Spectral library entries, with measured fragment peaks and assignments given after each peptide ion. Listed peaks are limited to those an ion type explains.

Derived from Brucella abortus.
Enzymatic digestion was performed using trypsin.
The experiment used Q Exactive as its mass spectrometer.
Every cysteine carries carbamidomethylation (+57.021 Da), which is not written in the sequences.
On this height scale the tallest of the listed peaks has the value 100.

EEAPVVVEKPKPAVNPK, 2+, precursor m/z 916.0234
129.103 12 y1-H2O
197.129 20 PV internal
226.156 14 y2-H2O
231.100 4 a2
241.082 11 b2-H2O
244.167 55 y2
259.095 16 b2
296.198 38 PVV internal
312.120 10 b3-H2O
330.131 17 b3
358.205 34 y3
367.234 5 APVV internal
382.211 5 PAVN internal
395.268 17 PVVV internal
409.174 5 b4-H2O
457.280 4 y4
498.261 5 a5
508.245 17 b5-H2O
524.313 16 PVVVE internal
526.252 18 b5
625.363 36 y6
652.409 11 PVVVEK internal
653.406 19 y12 2+
724.395 14 b7
751.459 92 y14 2+
786.982 28 y15 2+
787.477 31 y15 2+ isotope
794.443 4 b15 2+
833.483 4 y8-NH3
850.517 100 y8
907.022 26 precursor-H2O 2+
907.516 33 precursor-NH3 2+
978.612 30 y9
1089.651 6 y10-H2O
1107.657 51 y10
1206.721 70 y11
1305.797 34 y12
1404.846 8 y13
1473.852 5 b14
1474.847 5 b14 isotope
1501.921 23 y14
1569.883 5 b15-H2O
1587.885 17 b15
P(correct): 0.99

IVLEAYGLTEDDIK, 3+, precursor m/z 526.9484
129.103 27 y1-H2O
130.087 10 y1-NH3
136.076 99 imm. Y
147.113 39 y1
185.166 87 a2
197.129 33 LT-H2O internal
203.103 12 TE-CO internal
213.160 41 b2
215.139 33 LT internal
231.097 8 TE internal
243.134 39 LE internal
260.198 61 y2
292.131 6 AYG internal
314.171 38 LEA internal
360.104 9 EDD internal
375.225 9 y3
413.238 20 VLEA internal
461.153 32 TEDD internal
490.251 28 y4
601.285 9 y5-H2O
720.344 100 y6
833.425 11 y7
872.435 19 y8-H2O
890.445 35 y8
1053.513 9 y9
1124.550 7 y10
P(correct): 0.99

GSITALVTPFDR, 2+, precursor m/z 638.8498
120.082 4 imm. F
155.082 3 TA-H2O internal
173.093 14 TA internal
197.129 4 IT-H2O internal
213.160 3 LV internal
215.139 12 IT internal
240.135 25 b3-H2O
258.145 5 b3
268.165 4 ITA-H2O internal
286.176 12 ITA internal
341.183 14 b4-H2O
359.193 16 b4
402.235 3 a5
412.218 24 b5-H2O
430.231 5 b5
517.239 15 y4-NH3
525.304 11 b6-H2O
534.268 46 y4
543.317 4 b6
618.291 3 y5-NH3
635.316 84 y5
734.385 100 y6
847.469 99 y7
1019.555 56 y9
P(correct): 0.99

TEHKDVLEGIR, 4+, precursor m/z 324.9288
143.118 27 GI-CO internal
158.093 25 y1-NH3
171.114 3 GI internal
175.119 86 y1
203.104 24 a2
231.098 10 b2
271.177 4 y2-NH3
288.204 30 y2
306.144 5 b5 2+
328.199 4 y3-NH3
345.225 100 y3
355.678 11 b6 2+
368.156 10 b3
412.219 5 b7 2+
456.258 81 y4-H2O
474.268 18 y4
480.259 3 HKDV internal
496.247 3 b4
611.277 17 b5
710.347 16 b6
P(correct): 0.99